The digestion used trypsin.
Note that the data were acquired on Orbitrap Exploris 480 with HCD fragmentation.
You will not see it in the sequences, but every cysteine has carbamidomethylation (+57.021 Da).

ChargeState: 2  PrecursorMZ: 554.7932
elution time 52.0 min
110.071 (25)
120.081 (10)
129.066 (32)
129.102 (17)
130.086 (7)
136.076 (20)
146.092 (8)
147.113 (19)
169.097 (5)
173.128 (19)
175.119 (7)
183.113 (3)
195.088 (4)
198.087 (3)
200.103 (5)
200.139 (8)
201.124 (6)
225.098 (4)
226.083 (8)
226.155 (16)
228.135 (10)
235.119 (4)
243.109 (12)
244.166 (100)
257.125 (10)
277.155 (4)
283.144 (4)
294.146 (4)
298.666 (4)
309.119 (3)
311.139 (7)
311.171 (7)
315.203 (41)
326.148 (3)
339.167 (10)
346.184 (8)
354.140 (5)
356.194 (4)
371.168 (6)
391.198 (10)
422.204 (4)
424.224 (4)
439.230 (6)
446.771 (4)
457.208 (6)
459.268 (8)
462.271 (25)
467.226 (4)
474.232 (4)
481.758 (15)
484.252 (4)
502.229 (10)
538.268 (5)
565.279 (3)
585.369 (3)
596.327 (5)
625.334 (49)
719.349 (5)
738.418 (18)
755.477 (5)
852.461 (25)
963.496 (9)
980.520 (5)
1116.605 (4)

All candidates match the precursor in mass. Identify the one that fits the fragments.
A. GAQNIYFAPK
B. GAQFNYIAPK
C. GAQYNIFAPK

Option: A; peptide: GAQNIYFAPK.

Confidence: 99%
Labelled peaks: 147.113: y1; 244.166: y2; 315.203: y3; 462.271: y4; 625.334: y5; 738.418: y6; 852.461: y7; 980.520: y8; 129.066: b2; 257.125: b3; 371.168: b4; 484.252: b5; 129.102: y1-H2O; 130.086: y1-NH3; 226.155: y2-H2O; 963.496: y8-NH3; 354.140: b4-NH3; 467.226: b5-NH3; 169.097: int. AP; 200.103: int. AQ; 200.139: int. NI-CO; 228.135: int. NI; 243.109: int. QN; 277.155: int. IY; 283.144: int. YF-CO; 311.139: int. YF; 356.194: int. QNI; 391.198: int. NIY; 424.224: int. IYF; 538.268: int. NIYF; 120.081: Imm-F; 136.076: Imm-Y